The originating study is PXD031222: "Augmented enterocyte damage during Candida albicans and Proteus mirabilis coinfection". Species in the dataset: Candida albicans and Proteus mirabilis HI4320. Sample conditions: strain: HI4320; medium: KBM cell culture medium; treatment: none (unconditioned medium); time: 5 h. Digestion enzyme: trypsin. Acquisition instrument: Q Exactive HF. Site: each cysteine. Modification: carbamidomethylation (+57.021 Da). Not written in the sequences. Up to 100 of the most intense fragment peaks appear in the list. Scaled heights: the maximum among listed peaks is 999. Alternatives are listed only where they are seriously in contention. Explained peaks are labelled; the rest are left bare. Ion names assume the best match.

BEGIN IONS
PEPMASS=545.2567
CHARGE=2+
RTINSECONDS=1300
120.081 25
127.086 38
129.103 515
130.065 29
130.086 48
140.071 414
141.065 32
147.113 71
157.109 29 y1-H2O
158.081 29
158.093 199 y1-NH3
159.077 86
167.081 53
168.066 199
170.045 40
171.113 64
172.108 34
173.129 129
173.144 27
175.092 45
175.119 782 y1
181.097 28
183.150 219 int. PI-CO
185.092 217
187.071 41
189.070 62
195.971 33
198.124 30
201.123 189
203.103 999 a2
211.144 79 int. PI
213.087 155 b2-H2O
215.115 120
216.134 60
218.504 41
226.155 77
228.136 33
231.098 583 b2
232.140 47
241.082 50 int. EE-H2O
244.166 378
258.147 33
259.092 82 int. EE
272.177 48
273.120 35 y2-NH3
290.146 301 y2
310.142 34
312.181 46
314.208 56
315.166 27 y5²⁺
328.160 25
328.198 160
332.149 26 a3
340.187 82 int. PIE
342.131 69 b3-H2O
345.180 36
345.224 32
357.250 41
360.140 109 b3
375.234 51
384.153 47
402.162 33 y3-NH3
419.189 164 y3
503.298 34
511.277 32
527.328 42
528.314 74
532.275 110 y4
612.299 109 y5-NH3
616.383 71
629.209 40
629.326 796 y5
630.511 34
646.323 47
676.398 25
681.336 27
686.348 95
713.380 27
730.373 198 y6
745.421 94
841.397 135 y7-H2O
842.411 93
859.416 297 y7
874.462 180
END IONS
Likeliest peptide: TEETPIEDR - near certain
Mods: none
Monoisotopic mass: 1088.4986 Da
Error: +0.2 ppm
Matched intensity: 54%
Backbone bonds with an ion: 7 of 8
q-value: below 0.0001
Precursor neutral mass: 1088.499 Da
Residues whose order the peaks leave open: T1-E2
Probable co-eluting peptide: SKEELQSLR, charge 2, m/z 545.30; its peaks: b2 216.134, b3 345.180, y3 375.234, y4 503.298, y5 616.383, y6 745.421, y7 874.462